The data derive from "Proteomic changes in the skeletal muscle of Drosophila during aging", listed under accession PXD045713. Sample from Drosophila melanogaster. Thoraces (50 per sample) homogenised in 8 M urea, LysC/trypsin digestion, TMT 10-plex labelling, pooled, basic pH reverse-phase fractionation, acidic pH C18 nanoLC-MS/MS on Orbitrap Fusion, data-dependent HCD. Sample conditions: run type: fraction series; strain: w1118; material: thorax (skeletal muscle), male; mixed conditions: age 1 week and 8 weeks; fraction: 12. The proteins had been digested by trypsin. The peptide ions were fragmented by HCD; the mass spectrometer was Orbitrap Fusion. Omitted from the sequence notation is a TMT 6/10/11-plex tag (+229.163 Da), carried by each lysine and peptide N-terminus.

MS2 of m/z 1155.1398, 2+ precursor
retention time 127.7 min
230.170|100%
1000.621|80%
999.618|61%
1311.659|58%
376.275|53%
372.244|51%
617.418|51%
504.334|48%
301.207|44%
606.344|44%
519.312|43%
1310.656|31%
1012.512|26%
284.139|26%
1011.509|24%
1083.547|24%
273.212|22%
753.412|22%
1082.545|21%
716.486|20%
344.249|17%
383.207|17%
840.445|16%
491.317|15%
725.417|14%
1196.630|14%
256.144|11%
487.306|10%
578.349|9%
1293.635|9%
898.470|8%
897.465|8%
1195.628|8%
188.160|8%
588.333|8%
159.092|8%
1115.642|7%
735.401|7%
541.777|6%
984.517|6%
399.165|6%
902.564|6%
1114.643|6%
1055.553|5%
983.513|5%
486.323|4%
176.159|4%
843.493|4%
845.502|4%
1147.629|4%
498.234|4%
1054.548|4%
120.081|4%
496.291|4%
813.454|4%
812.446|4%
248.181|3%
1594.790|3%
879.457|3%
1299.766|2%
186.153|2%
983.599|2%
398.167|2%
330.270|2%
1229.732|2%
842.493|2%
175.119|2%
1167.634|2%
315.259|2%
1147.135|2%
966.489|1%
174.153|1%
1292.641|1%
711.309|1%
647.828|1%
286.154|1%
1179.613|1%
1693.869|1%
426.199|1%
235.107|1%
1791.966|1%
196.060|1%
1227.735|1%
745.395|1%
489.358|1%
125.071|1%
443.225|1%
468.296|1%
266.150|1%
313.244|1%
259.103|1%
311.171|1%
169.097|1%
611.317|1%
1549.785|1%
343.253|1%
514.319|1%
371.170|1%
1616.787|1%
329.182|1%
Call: AAFSFSGNALDPWVIQK
Conf.: secure, 99%
Modifications: only the fixed ones
Elemental formula: C103[13C]8H167N23[15N]2O28
Calculated mass: 2308.2621 Da
Neutral mass: 2308.265 Da
Stretches of unproven order: none
Annotation:
m/z 120.08: immonium F
m/z 159.09: immonium W
m/z 230.17: intact tag
m/z 235.11: internal FS
m/z 256.14: internal PW-28
m/z 259.10: internal SGN
m/z 273.21: a1
m/z 284.14: internal PW
m/z 286.15: internal WV
m/z 301.21: b1
m/z 344.25: a2
m/z 372.24: b2
m/z 376.28: y1
m/z 383.21: internal PWV
m/z 399.17: internal DPW
m/z 486.32: y2-18
m/z 487.31: y2-17
m/z 491.32: a3
m/z 496.29: internal PWVI
m/z 498.23: internal DPWV
m/z 504.33: y2
m/z 519.31: b3
m/z 578.35: a4
m/z 588.33: b4-18
m/z 606.34: b4
m/z 617.42: y3
m/z 716.49: y4
m/z 725.42: a5
m/z 735.40: b5-18
m/z 753.41: b5
m/z 812.45: a6
m/z 840.45: b6
m/z 879.46: b7-18
m/z 897.47: b7
m/z 898.47: b7 iso1
m/z 902.56: y5
m/z 983.51: a8
m/z 999.62: y6
m/z 1011.51: b8
m/z 1012.51: b8 iso1
m/z 1054.55: a9
m/z 1055.55: a9 iso1
m/z 1082.55: b9
m/z 1083.55: b9 iso1
m/z 1114.64: y7
m/z 1115.64: y7 iso1
m/z 1167.63: a10
m/z 1195.63: b10
m/z 1227.74: y8
m/z 1292.64: b11-18
m/z 1293.64: b11-17
m/z 1310.66: b11